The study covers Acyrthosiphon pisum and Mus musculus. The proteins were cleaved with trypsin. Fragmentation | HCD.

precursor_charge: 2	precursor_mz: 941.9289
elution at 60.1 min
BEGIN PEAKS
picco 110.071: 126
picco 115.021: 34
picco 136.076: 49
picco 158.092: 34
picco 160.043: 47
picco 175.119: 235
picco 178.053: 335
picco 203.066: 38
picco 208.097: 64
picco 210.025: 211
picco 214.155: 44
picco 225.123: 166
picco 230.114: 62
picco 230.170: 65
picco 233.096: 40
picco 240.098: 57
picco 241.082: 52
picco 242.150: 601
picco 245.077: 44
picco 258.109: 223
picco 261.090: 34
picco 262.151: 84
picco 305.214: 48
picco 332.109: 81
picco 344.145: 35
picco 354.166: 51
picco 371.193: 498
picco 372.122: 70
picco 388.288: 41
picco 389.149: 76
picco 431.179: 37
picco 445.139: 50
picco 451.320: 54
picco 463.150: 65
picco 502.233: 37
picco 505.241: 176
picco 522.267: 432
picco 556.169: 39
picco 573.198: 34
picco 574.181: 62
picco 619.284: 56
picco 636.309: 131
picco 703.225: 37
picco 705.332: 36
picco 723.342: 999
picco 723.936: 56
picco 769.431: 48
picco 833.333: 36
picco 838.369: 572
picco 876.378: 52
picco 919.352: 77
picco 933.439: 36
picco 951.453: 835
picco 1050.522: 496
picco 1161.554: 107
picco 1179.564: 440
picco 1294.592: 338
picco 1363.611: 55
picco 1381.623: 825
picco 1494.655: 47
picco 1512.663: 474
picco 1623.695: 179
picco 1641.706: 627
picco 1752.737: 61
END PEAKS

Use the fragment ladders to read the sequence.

Since the precursor at m/z 941.9289 has charge 2+, its neutral mass is 1881.843 Da.

y ladder, starting at 19.018 for water plus a proton, read from the C-terminus:
y1 175.119: +156.101 = R
y2 262.151: +87.032 = S
y4 522.267: +260.116 = a gap that fits L/I + M(+15.99), or P + Y (order open)
y5 636.309: +114.042 = N
y6 723.342: +87.033 = S
y7 838.369: +115.027 = D
y8 951.453: +113.084 = L/I
y9 1050.522: +99.069 = V
y10 1179.564: +129.042 = E
y11 1294.592: +115.028 = D
y12 1381.623: +87.031 = S
y13 1512.663: +131.040 = M
y14 1641.706: +129.043 = E
MH+ exceeds the last y ion by 241.14, corresponding to a gap that fits L/I + Q (order open)

Beginning at a proton (1.007), read the b ions from the N-terminus:
b2 242.150: +241.143 = a gap that fits L/I + Q (order open)
b3 371.193: +129.043 = E
b4 502.233: +131.040 = M
b(n) 833.333: +331.100 = a gap, left open

Result: [gap 241.143]EMSDEVLDSN[gap 260.116]SR, incomplete where a mass is shown. Each L may be isoleucine.

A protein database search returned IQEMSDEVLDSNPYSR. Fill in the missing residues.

The gap of 241.143 is IQ, calculated 241.143.
The gap of 260.116 is PY, calculated 260.116.
Whole peptide: calculated 1881.841 Da, measured 1881.843.

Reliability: 99%
Peak annotations: 136.076 = imm(Y), 158.092 = y(1)-NH3, 175.119 = y(1), 203.066 = internal SD, 214.155 = a(2), 225.123 = b(2)-NH3, 230.114 = internal QE-CO, 233.096 = internal EM-CO, 240.098 = internal QE-H2O, 242.150 = b(2), 245.077 = internal DE, 258.109 = internal QE, 261.090 = internal EM, 262.151 = y(2), 332.109 = internal SDE, 344.145 = internal DEV, 354.166 = b(3)-NH3, 371.193 = b(3), 389.149 = internal QEM, 431.179 = internal SDEV, 463.150 = internal EMSD, 502.233 = b(4), 505.241 = y(4)-NH3, 522.267 = y(4), 619.284 = y(5)-NH3, 636.309 = y(5), 705.332 = y(6)-H2O, 723.342 = y(6), 833.333 = b(7), 838.369 = y(7), 876.378 = y(15)-H2O²⁺, 933.439 = y(8)-H2O, 951.453 = y(8), 1050.522 = y(9), 1161.554 = y(10)-H2O, 1179.564 = y(10), 1294.592 = y(11), 1363.611 = y(12)-H2O, 1381.623 = y(12), 1494.655 = y(13)-H2O, 1512.663 = y(13), 1623.695 = y(14)-H2O, 1641.706 = y(14), 1752.737 = y(15)-NH3